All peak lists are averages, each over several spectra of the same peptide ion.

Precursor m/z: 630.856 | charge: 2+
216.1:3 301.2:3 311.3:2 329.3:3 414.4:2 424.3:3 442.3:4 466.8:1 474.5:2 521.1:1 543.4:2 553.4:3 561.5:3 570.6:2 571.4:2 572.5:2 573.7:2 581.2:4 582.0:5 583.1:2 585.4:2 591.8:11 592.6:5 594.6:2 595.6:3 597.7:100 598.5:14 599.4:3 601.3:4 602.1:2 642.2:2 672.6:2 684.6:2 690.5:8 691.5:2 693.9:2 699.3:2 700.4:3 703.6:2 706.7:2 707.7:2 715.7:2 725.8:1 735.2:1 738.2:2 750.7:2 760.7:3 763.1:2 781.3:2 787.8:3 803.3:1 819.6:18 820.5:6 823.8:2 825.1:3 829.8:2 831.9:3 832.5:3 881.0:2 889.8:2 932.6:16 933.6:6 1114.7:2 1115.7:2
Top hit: TGGLLEESTLIK [99%]
Backbone bonds with an ion: 7 of 11
Annotation: 216.1 = b3; 301.2 = a4; 329.3 = b4; 424.3 = b5-H2O; 442.3 = b5; 474.5 = y4; 553.4 = b6-H2O; 561.5 = y5; 571.4 = b6; 690.5 = y6; 691.5 = y6 M+1; 700.4 = b7; 819.6 = y7; 820.5 = y7 M+1; 932.6 = y8; 933.6 = y8 M+1; 1114.7 = b11; 1115.7 = b11 M+1

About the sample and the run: Species of origin: Plasmodium falciparum. Peptides were fragmented with CID. Fragment masses are of low resolution, good to about 0.5 m/z.